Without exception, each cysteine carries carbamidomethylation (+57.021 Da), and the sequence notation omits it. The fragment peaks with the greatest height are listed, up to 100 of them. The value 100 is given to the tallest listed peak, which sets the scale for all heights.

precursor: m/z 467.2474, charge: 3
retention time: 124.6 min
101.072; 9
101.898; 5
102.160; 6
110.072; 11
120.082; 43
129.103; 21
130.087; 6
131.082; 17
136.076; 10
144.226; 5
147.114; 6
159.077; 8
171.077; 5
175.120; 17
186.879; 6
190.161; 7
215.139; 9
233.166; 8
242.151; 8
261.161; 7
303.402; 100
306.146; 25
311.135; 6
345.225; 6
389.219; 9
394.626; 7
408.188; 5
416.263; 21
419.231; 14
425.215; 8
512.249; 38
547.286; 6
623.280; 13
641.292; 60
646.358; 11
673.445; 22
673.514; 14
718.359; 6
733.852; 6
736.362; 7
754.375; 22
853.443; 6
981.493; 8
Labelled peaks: 175.12 y1, 425.22 y3, 512.25 y4, 641.29 y5, 754.38 y6, 853.44 y7, 159.08 b2, 306.15 b3, 419.23 b4, 547.29 b5, 646.36 b6, 408.19 y3-NH3, 623.28 y5-H2O, 736.36 y6-H2O, 131.08 a2, 233.17 int. FI-CO, 242.15 int. IQ, 261.16 int. FI, 389.22 int. FIQ, 101.07 imm(Q), 120.08 imm(F), 136.08 imm(Y)
Proposed peptide: SAFIQVLESSYR
ID confidence: 99%
Mods: none | Monoisotopic mass: 1398.7143 Da | Explained intensity: 56% | Cleavages seen: 9 of 11 | Precursor neutral mass: 1398.720 Da | Residues the ladder does not order: S1-A2, S10-Y11

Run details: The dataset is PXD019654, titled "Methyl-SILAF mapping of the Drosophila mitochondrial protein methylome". The sample derives from Drosophila melanogaster. Digested with trypsin. Ion dissociation was performed by HCD.